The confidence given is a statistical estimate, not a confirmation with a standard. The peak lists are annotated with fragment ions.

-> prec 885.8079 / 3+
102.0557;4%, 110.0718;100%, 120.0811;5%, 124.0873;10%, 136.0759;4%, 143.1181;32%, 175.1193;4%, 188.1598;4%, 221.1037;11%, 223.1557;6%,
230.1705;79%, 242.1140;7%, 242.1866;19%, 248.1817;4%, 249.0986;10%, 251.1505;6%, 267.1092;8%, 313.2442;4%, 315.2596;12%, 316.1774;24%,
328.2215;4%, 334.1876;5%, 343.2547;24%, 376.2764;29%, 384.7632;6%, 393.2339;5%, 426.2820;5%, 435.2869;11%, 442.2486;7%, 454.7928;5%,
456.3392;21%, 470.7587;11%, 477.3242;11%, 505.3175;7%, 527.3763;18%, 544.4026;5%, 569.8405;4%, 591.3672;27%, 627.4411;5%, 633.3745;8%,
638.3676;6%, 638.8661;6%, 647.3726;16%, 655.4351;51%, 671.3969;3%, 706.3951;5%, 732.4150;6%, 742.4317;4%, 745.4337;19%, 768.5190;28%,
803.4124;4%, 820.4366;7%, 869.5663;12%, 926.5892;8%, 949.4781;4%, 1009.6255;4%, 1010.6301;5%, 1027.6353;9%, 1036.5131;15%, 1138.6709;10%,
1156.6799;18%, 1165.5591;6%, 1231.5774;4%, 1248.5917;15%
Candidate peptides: no confident match
Measured neutral mass: 2654.402 Da

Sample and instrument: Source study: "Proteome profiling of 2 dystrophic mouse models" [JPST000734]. Material from Mus musculus was analysed. Recorded for this sample: strain: C57BL/6 background; material: tibialis anterior muscle; health: mixed: healthy and Duchenne muscular dystrophy models; multiplexed genotypes: wild type, mdx, mdx52 (3 mice each); fraction: IEF fraction 43. Protein digestion was performed with trypsin. Acquisition details: instrument Q Exactive, fragmentation HCD.